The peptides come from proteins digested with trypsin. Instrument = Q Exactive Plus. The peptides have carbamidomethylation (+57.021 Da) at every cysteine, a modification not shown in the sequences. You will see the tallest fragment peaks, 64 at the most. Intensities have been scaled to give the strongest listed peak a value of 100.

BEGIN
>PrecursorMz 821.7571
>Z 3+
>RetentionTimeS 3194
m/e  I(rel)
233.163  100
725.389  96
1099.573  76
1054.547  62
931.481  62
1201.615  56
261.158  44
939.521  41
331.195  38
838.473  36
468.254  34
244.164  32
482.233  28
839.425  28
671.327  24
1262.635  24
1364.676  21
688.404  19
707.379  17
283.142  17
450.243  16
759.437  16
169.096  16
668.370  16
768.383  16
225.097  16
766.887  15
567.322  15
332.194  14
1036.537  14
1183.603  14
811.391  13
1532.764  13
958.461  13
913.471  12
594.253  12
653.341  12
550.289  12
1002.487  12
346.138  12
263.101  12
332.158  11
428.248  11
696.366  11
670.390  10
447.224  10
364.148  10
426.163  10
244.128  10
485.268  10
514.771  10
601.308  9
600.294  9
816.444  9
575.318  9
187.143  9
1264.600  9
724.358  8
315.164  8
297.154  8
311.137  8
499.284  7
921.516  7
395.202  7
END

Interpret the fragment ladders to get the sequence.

The precursor m/z of 821.7571 at charge 3+ translates to a neutral mass of 2462.249 Da.

y series from the C-terminal end, starting value H2O + H+ (19.018):
y2 244.164: +225.146 = a gap consistent with K + P
y3 331.195: +87.031 = S
y4 468.254: +137.059 = H
y5 567.322: +99.068 = V
y6 668.370: +101.048 = T
y7 725.389: +57.019 = G
y8 838.473: +113.084 = L/I
y9 939.521: +101.048 = T
y10 1054.547: +115.026 = D
y11 1201.615: +147.068 = F
y12 1364.676: +163.061 = Y
y14 1532.764: +168.088 = a gap consistent with A + P
Subtract the last y ion from the whole peptide (MH+): 930.49 = an unread stretch

b ladder, read from the N-terminal end, beginning with a proton (1.007):
b2 261.158: +260.151 = a gap consistent with F + L/I
b3 332.194: +71.036 = A
b4 447.224: +115.030 = D
b5 575.318: +128.094 = K
b6 688.404: +113.086 = L/I
b7 759.437: +71.033 = A
b9 931.481: +172.044 = a gap consistent with D + G
b11 1099.573: +168.092 = a gap consistent with A + P
b12 1262.635: +163.062 = Y

Putting the steps together: <260.151>ADKLA<172.044><168.092>YFDTLGTVHS<225.146>. This is not a full sequence. I and L are not distinguished.

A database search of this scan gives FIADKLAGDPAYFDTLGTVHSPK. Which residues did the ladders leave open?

FI accounts for the 260.151 gap (calc. 260.152).
GD accounts for the 172.044 gap (calc. 172.048).
PA accounts for the 168.092 gap (calc. 168.090).
PK accounts for the 225.146 gap (calc. 225.148).
Calculated mass 2462.248 Da; observed 2462.249 Da.

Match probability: 99%
Interpreted peaks: internal PA = 169.096; internal HS = 225.097; a2 = 233.163; internal DK = 244.128; y2 = 244.164; b2 = 261.158; internal FD = 263.101; internal YF-CO = 283.142; internal YF = 311.137; internal ADK = 315.164; y3 = 331.195; internal PAY = 332.158; b3 = 332.194; internal FDT-H2O = 346.138; internal FDT = 364.148; internal GTVH = 395.202; internal YFD = 426.163; internal IADK = 428.248; b4 = 447.224; y4-H2O = 450.243; y4 = 468.254; b10^2 = 514.771; b11^2 = 550.289; y5 = 567.322; b5 = 575.318; internal PAYFD = 594.253; y11^2 = 601.308; y6 = 668.370; b6-H2O = 670.390; b6 = 688.404; y7-H2O = 707.379; y7 = 725.389; b7 = 759.437; y14^2 = 766.887; y8 = 838.473; b9-H2O = 913.471; y9-H2O = 921.516; b9 = 931.481; y9 = 939.521; y10-H2O = 1036.537; y10 = 1054.547; b11 = 1099.573; y11-H2O = 1183.603; y11 = 1201.615; b12 = 1262.635; y12 = 1364.676; y14 = 1532.764